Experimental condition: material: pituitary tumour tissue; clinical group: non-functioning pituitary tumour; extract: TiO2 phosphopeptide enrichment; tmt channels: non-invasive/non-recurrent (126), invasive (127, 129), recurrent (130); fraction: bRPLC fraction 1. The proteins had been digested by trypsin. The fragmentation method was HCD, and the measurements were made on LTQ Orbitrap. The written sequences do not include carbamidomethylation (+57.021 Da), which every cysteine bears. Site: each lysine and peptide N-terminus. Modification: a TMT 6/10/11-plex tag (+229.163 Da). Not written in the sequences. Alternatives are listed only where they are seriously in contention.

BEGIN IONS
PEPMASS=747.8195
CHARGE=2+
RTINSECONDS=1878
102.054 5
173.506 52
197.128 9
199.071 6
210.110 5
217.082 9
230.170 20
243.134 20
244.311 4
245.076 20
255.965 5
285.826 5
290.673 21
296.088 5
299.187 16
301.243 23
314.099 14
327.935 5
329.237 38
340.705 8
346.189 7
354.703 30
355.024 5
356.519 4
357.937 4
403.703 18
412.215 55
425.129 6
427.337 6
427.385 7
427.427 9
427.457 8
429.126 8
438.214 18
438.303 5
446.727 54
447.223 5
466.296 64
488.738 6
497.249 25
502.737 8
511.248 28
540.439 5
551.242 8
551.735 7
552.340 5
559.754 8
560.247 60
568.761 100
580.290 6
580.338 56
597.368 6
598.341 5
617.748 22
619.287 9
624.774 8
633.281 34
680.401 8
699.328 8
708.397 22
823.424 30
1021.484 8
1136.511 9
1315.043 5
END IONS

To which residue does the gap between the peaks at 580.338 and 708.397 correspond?
The observed gap, 128.059, agrees with the residue mass of glutamine (Q), 128.059.

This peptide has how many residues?
10 amino acid residues.

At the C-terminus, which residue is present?
L/I, that is, leucine or isoleucine.

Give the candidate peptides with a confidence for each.
VHNQDS(+79.97)EDEL, 99%

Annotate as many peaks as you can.
immonium E 102.054
int ED-CO 217.082
intact tag 230.170
y2-H2O 243.134
int ED 245.076
a1 301.243
b1 329.237
b5-NH3²⁺ 403.703
b5²⁺ 412.215
a2 438.303
b6-H3PO4²⁺ 446.727
b2 466.296
b7-H3PO4²⁺ 511.248
a3 552.340
b8-H3PO4²⁺ 568.761
b3 580.338
b8²⁺ 617.748
b9-H3PO4²⁺ 633.281
a4 680.401
b4 708.397
b5 823.424
b7-H3PO4 1021.484
b8-H3PO4 1136.511

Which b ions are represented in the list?
b1, b2, b3, b4, b5 and b8.

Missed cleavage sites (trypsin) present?
No missed cleavages.